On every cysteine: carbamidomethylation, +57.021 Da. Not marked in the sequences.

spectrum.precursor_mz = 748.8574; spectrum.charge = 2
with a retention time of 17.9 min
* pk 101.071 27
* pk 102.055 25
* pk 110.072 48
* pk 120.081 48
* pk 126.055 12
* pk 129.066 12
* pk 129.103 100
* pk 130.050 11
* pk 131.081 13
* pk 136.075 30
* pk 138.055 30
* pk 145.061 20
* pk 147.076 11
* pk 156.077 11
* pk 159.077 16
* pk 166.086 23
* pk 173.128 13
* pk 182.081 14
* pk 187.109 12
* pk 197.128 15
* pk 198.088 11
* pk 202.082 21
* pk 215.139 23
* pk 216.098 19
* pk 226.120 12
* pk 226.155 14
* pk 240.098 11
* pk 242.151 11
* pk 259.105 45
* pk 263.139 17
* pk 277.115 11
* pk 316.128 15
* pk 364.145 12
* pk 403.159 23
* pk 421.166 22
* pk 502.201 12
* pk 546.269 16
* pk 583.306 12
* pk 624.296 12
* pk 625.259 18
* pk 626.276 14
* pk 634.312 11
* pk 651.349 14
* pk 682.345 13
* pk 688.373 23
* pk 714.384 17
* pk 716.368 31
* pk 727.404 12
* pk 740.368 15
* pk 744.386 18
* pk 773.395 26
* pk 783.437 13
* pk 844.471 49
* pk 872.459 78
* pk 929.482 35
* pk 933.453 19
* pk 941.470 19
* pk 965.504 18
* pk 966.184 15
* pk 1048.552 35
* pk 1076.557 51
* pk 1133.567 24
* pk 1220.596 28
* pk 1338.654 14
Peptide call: SASSGRGLGVGFGSGGGS
Match confidence: 99%
PTMs: none; Molecular formula: C60H97N21O24; Theoretical neutral mass: 1495.7015 Da; Precursor mass error: -0.9 ppm; Intensity explained: 48%; Bond coverage: 9 of 17; Measured neutral mass: 1495.700 Da; Specificity: one end was not made by the enzyme
Annotated peaks:
y4	277.115
y5	364.145
y6	421.166
y8	625.259
y16	1338.654
b2	159.077
b6	546.269
b8	716.368
b9	773.395
b10	872.459
b11	929.482
b12	1076.557
b13	1133.567
b14	1220.596
y2-H2O	145.061
y3-H2O	202.082
y4-H2O	259.105
y6-H2O	403.159
y12-H2O	933.453
a2	131.081
a8	688.373
a10	844.471
a12	1048.552
immonium F	120.081

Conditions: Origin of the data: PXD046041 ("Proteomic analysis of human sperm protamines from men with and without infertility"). Sample organism: Homo sapiens. Experimental condition: material: sperm; extract: acid-extracted protamines, gel bands of protamine 1 and 2. Protein cleavage by chymotrypsin. Recorded on Orbitrap Fusion Lumos.